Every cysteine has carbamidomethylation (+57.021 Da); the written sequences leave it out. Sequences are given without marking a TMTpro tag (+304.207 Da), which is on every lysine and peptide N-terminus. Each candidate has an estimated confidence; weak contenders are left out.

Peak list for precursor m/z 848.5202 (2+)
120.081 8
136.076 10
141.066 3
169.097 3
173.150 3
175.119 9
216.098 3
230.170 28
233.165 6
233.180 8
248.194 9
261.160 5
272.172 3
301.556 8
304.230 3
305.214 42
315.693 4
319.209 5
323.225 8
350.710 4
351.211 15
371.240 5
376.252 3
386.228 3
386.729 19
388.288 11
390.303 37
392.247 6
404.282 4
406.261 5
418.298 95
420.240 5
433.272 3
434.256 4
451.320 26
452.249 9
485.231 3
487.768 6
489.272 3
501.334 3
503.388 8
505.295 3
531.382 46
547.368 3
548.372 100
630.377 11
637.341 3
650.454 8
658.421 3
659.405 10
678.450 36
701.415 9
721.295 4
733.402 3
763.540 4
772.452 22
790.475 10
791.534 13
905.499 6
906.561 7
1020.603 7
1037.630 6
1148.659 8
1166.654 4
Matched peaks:
120.081	imm(F)
233.165	IF-CO internal
261.160	IF internal
305.214	whole tag
390.303	a1
418.298	b1
451.320	y1
489.272	IFID internal
503.388	a2
531.382	b2
548.372	y2
650.454	a3
658.421	y3-H2O
659.405	y3-NH3
678.450	b3
763.540	a4
790.475	y4
791.534	b4
905.499	y5
906.561	b5
1020.603	b6
1148.659	b7
Plausible peptides:
  LIFIDNQPK, confident, 99%
Modifications: only the fixed ones; Calculated monoisotopic mass: 1695.0216 Da; Explained intensity: 63%; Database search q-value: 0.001; Measured neutral mass: 1695.026 Da

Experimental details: The sample was taken from Rattus norvegicus. Experimental condition: material: whole brain. Cleaved with trypsin. Precursors were fragmented using HCD; instrument: Orbitrap Fusion.